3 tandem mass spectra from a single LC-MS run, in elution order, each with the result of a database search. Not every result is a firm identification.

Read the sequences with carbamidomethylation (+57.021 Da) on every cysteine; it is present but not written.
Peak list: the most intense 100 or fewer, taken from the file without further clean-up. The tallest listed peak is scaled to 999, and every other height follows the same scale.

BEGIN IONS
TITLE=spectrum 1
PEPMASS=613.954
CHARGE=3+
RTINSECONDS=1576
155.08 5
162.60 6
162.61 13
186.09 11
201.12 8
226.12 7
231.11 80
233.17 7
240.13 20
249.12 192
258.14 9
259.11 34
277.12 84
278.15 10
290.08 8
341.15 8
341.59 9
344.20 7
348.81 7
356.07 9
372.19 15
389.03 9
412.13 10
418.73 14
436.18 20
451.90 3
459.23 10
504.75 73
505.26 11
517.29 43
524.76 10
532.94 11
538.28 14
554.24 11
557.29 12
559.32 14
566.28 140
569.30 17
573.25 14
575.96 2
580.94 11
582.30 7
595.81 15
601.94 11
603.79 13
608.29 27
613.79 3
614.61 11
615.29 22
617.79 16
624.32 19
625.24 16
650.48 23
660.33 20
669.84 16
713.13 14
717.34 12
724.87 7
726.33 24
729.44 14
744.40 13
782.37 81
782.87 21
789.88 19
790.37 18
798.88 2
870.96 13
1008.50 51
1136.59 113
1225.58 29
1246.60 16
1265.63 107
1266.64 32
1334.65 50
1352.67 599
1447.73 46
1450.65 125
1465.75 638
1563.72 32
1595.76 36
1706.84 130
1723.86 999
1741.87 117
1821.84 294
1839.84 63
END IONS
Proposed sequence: EFLSEKPRLS[Phospho]HCEK, 99%
Chemical formula: C76H123N22O27PS
Theoretical neutral mass: 1838.8386 Da
Intensity explained: 49%
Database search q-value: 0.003
Ion assignments:
int. LS 201.12
a2+ 249.12
y2-H2O+ 258.14
b2-H2O+ 259.11
b2+ 277.12
int. CE 290.08
b3-H2O+ 372.19
y3+ 436.18
b4-H2O+ 459.23
y8-H3PO4++ 504.75
y8-H3PO4++ M+1 505.26
y4+ 573.25
precursor-NH3+++ 608.29
y9++ 617.79
b6-NH3+ 717.34
y12++ 782.37
y8-H3PO4+ 1008.50
y9-H3PO4+ 1136.59
y10-H3PO4+ 1265.63
y10-H3PO4+ M+1 1266.64
y11-H3PO4+ 1352.67
y11+ 1450.65
y12-H3PO4+ 1465.75
y12+ 1563.72
b13-H3PO4+ 1595.76
precursor+ 1839.84

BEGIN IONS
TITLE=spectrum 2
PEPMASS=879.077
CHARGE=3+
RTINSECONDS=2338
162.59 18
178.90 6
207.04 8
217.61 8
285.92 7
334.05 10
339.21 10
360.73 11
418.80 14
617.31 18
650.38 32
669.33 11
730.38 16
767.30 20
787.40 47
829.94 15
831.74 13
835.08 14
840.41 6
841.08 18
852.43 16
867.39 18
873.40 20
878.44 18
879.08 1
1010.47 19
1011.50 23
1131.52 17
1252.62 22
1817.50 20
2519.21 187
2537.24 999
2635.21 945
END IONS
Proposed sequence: RVQS[Phospho]TDSLGSSGGALQSHGLGGQNNK, 40%; or RVQST[Phospho]DSLGSSGGALQSHGLGGQNNK, 15%
The site of the modification is ambiguous.
Ion assignments (best match):
y6+ 617.31
b6-H3PO4+ 669.33
y7+ 730.38
b6+ 767.30
y8+ 787.40
precursor-NH3+++ 873.40
precursor+++ 879.08
y10+ 1011.50
y12+ 1252.62
precursor+ 2635.21

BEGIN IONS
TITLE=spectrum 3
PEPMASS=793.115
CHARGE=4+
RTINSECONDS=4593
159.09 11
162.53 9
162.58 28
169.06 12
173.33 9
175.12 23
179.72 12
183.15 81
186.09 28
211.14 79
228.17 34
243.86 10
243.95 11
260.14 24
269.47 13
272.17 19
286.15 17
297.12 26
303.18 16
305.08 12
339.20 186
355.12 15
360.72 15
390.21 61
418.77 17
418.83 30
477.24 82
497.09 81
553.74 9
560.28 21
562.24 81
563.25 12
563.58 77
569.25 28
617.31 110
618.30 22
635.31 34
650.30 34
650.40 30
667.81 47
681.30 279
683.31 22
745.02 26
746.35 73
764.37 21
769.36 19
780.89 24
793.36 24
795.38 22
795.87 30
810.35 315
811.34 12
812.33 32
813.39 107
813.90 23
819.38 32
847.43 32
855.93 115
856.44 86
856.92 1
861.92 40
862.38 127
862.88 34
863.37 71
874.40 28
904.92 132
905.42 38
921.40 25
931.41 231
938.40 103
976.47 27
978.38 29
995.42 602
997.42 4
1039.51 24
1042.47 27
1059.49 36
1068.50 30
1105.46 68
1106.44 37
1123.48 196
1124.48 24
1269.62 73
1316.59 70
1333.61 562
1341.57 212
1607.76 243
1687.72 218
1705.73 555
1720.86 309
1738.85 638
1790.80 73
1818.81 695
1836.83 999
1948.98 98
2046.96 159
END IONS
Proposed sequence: KMS[Phospho]FEGAEGRPAPPTSLPLQGQEGM[Oxidation]SSQR, 90%
Chemical formula: C129H210N39O48PS2
Theoretical neutral mass: 3168.4369 Da
Intensity explained: 70%
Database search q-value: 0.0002
Ion assignments:
y1+ 175.12
int. LP-CO 183.15
int. QG 186.09
int. LP 211.14
b2+ 260.14
y2-NH3+ 286.15
y2+ 303.18
int. PLQ 339.20
y3+ 390.21
y4+ 477.24
y5-CH4SO+ 560.28
y10++ 562.24
y6+ 681.30
y7+ 810.35
y7+ M+1 811.34
b16-H3PO4++ 813.39
b16-H3PO4++ M+1 813.90
b16++ 862.38
b16++ M+1 862.88
y8-CH4SO+ 874.40
y8+ 938.40
y9+ 995.42
y10-H2O+ 1105.46
y10-NH3+ 1106.44
y10+ 1123.48
y10+ M+1 1124.48
y12-CH4SO+ 1269.62
y12-NH3+ 1316.59
y12+ 1333.61
b12+ 1341.57
b16-H2O+ 1705.73
b17-H3PO4+ 1738.85
b17-H2O+ 1818.81
b17+ 1836.83
b19-H3PO4+ 1948.98
b19+ 2046.96

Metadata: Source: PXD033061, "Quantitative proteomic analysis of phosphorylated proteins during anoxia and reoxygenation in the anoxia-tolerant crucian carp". The specimen is from Carassius carassius. The study asks how protein phosphorylation in the brain and liver of the anoxia-tolerant crucian carp changes during anoxia and reoxygenation. Fish were kept 5 days in normoxia, 5 days in anoxia, or 5 days in anoxia followed by 1 day of reoxygenation, and phosphopeptides were quantified label-free. This deposit holds only brain runs. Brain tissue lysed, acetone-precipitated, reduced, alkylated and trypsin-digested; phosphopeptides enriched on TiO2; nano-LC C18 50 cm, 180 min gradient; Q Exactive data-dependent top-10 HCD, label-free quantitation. Sample conditions: material: brain; extract: phosphopeptides (TiO2 enrichment). Digestion: trypsin. MS instrument: Q Exactive.